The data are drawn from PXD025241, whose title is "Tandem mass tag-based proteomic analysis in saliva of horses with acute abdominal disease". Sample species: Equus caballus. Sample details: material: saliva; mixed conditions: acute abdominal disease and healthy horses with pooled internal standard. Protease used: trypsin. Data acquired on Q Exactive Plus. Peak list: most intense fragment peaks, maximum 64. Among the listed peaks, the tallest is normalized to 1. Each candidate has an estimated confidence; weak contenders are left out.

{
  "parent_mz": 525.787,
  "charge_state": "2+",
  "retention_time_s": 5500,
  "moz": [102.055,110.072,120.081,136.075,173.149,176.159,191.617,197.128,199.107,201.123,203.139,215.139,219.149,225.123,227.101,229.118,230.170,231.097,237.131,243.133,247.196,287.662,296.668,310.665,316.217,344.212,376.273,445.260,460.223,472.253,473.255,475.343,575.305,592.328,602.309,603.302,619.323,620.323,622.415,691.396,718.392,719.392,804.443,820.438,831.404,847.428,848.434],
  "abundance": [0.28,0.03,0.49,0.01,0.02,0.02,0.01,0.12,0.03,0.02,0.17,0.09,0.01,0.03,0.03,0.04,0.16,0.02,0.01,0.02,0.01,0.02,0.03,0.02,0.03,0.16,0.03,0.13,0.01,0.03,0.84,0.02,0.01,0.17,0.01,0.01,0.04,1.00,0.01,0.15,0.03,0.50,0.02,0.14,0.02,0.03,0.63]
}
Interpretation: [+229.1629]-NEFVEIA 95%
Chemical formula: C45[13C]4H76N9[15N]O15; Bonds covered: 5 of 6; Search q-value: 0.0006; Termini: one end was not made by the enzyme
Assigned peaks: 102.055: imm(E); 120.081: imm(F); 201.123: internal VE-CO; 203.139: y2; 215.139: internal EI-CO; 225.123: internal EI-H2O; 229.118: internal VE; 230.170: whole tag; 243.133: internal EI; 316.217: a1; 344.212: b1; 445.260: a2; 473.255: b2; 592.328: a3; 602.309: b3-H2O; 603.302: b3-NH3; 620.323: b3; 691.396: a4; 719.392: b4; 820.438: a5; 831.404: b5-NH3; 848.434: b5